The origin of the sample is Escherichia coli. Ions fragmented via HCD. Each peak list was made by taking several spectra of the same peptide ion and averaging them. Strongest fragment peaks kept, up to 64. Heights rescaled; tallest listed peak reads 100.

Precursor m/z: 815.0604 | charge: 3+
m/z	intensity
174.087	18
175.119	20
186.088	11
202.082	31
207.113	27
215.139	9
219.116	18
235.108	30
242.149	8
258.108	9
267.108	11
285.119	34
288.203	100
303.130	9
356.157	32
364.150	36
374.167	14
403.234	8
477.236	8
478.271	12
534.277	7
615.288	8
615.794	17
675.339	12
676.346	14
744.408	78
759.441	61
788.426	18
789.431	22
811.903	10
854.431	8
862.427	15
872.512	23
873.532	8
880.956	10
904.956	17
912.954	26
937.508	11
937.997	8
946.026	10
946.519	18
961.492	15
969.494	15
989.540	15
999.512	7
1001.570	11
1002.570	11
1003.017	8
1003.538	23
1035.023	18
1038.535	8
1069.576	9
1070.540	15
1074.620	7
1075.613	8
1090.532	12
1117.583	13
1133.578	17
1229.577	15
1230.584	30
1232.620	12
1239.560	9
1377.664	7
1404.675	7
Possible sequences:
  N[Deamidated]STAMLTTFNEVNM[Oxidation]KPIMDLR (leaning)
  N[Deamidated]STAM[Oxidation]LTTFNEVNMKPIMDLR (doubtful)
Protein's organism: Escherichia coli
Labelled peaks (first sequence):
  288.20 y2
  744.41 y6
  912.95 y15 2+
  872.51 y7
  175.12 y1
  1035.02 y17 2+
  1133.58 y9
  1070.54 y18 2+
  969.49 y16 2+
  862.43 y14 2+
  937.51 y16-CH4SO 2+
  880.96 y15-CH4SO 2+
  811.90 y13 2+
  1069.58 y9-CH4SO
  1038.54 y18-CH4SO 2+
  1003.02 y17-CH4SO 2+
  938.00 y16-CH4SO 2+ M+1
  403.23 y3
  534.28 y4